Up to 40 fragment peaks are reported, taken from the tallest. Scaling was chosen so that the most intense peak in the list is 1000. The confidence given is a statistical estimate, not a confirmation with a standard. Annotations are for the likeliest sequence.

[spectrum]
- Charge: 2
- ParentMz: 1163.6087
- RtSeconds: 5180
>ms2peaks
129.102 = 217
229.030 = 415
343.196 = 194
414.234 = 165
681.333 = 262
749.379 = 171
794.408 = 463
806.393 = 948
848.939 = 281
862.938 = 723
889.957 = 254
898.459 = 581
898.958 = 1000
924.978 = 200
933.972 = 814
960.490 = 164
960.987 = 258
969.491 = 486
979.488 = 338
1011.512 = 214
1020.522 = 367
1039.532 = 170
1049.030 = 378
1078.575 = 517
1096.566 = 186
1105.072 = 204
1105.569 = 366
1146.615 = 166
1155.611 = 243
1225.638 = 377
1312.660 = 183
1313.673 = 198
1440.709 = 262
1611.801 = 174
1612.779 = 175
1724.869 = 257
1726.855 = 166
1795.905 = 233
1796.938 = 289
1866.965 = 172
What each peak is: 681.333 b6, 794.408 b7, 979.488 b10, 1078.575 b11, 1225.638 b12, 1312.660 b13, 1440.709 b15, 749.379 b16^2, 1611.801 b17, 806.393 b17^2, 1724.869 b18, 862.938 b18^2, 1795.905 b19, 898.459 b19^2, 1866.965 b20, 933.972 b20^2, 969.491 b21^2, 1105.072 b24^2, 889.957 b19-NH3^2, 924.978 b20-H2O^2, 960.490 b21-H2O^2, 960.987 b21-NH3^2, 1011.512 b22-NH3^2, 1039.532 b23-H2O^2, 1096.566 b24-NH3^2, 343.196 internal ATGL, 898.958 b19^2+i, 1105.569 b24^2+i, 1313.673 b13+i
Best candidate: KEQASHLGGAVFSGAGNIAAATGLV
How sure: 99%
Formula: C101H164N30O33
Calculated mass: 2325.2077 Da
Matched intensity: 78%
Bond coverage: 14 of 24
Protein: Beta-synuclein (SNCB, Q16143)
Location: 60-84
Organism: Homo sapiens
Observed mass: 2325.203 Da
Order taken from the database: K1-H6, G8-A10, G14-A15, T22-L24

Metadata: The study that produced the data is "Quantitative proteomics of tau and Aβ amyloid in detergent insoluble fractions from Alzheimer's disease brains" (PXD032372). The biological material was derived from Homo sapiens. Sample conditions: material: frontal cortex; clinical group: Alzheimer's disease. The digest was prepared with Lys-N. Acquisition details: instrument Orbitrap Eclipse, fragmentation HCD.